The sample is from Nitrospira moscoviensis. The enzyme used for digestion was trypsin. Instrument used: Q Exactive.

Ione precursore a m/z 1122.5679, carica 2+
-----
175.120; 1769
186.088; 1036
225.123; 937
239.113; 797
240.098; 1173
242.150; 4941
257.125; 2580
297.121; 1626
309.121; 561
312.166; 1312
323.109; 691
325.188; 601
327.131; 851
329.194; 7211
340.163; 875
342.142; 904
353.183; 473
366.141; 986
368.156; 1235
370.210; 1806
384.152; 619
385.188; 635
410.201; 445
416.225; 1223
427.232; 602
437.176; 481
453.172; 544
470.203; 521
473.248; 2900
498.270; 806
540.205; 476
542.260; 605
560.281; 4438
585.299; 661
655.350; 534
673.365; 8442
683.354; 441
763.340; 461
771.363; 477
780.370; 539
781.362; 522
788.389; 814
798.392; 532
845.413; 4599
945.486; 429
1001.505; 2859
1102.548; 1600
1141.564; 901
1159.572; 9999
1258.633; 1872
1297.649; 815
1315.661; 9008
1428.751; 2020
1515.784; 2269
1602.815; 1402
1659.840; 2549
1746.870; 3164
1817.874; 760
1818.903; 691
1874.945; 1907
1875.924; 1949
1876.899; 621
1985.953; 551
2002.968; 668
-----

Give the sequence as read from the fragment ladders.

The precursor is at m/z 1122.5679, its charge is 2+, and its neutral mass is 2243.121 Da.

The y-ion series, read from the C-terminus, with a start of 19.018 (water plus a proton):
y1 175.120: +156.102 = R
y3 329.194: +154.074 = a mass that would fit G + P
y4 416.225: +87.031 = S
y5 473.248: +57.023 = G
y6 560.281: +87.033 = S
y7 673.365: +113.084 = L/I
y8 788.389: +115.024 = D
y9 845.413: +57.024 = G
y 1001.505: +156.092 = a mass that would fit R, or G + V
y 1102.548: +101.043 = T
y 1159.572: +57.024 = G
y 1258.633: +99.061 = V
y 1315.661: +57.028 = G
y 1428.751: +113.090 = L/I
y 1515.784: +87.033 = S
y 1602.815: +87.031 = S
y 1659.840: +57.025 = G
y 1746.870: +87.030 = S
y 1874.945: +128.075 = a mass that would fit K, or Q, or A + G
Spacing between the final y ion and MH+: 369.18 = a gap of unknown composition

b series, read from the N-terminus, starting from a proton (1.007):
b2 242.150: +241.143 = a mass that would fit L/I + Q
b3 370.210: +128.060 = Q
b4 427.232: +57.022 = G
b5 498.270: +71.038 = A
b6 585.299: +87.029 = S

Partial sequence: <gap 241.143>QGASGSSLGVGT<gap 156.092>GDLSGS<gap 154.074>R. L = Leu or Ile.

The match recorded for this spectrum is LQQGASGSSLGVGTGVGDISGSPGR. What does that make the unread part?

LQ weighs 241.143, for the gap of 241.143.
GV weighs 156.090, for the gap of 156.092.
PG weighs 154.074, for the gap of 154.074.
Its calculated mass is 2243.114 Da, and the precursor gives 2243.121.

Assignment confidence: secure, 99%
Peak assignments: 175.120: y1, 186.088: QG internal, 225.123: b2-NH3, 242.150: b2, 257.125: QQ internal, 312.166: y3-NH3, 329.194: y3, 353.183: b3-NH3, 370.210: b3, 410.201: b4-NH3, 416.225: y4, 427.232: b4, 473.248: y5, 498.270: b5, 560.281: y6, 585.299: b6, 655.350: y7-H2O, 673.365: y7, 771.363: y8-NH3, 788.389: y8, 845.413: y9, 1001.505: y11, 1102.548: y12, 1141.564: y13-H2O, 1159.572: y13, 1258.633: y14, 1297.649: y15-H2O, 1315.661: y15, 1428.751: y16, 1515.784: y17, 1602.815: y18, 1659.840: y19, 1746.870: y20, 1874.945: y22, 1985.953: y23-NH3, 2002.968: y23